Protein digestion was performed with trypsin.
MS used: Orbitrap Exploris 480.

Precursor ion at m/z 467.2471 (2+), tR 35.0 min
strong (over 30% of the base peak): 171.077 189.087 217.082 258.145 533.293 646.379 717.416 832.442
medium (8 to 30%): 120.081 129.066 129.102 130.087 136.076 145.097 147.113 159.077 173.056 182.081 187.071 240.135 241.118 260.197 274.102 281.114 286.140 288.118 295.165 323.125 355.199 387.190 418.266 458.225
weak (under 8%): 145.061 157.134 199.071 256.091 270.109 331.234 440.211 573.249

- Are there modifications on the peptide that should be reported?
  No, nothing to report.

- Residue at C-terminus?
  Lysine [K].

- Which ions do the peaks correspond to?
  717.416: y7+; 217.082: b2+; 189.087: a2+; 646.379: y6+; 533.293: y5+; 258.145: y5-H2O++; 832.442: y8+; 288.118: b3+; 418.266: y4+; 147.113: y1+; 260.197: y2+; 130.087: y1-NH3+; 387.190: internal ALDS; 129.102: y1-H2O+; 159.077: internal SA; 187.071: internal DA; 274.102: internal DSA; 256.091: internal DSA-H2O; 270.109: b3-H2O+; 199.071: b2-H2O+; 331.234: y3+

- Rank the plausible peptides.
  TDALDSAIK, probability 0.99

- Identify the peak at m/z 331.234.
  That peak, m/z 331.234, is y3+: the last 3 residues (AIK), charge 1+.

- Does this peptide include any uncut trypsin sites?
  None were missed.

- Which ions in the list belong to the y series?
  y1, y2, y3, y4, y5, y6, y7 and y8.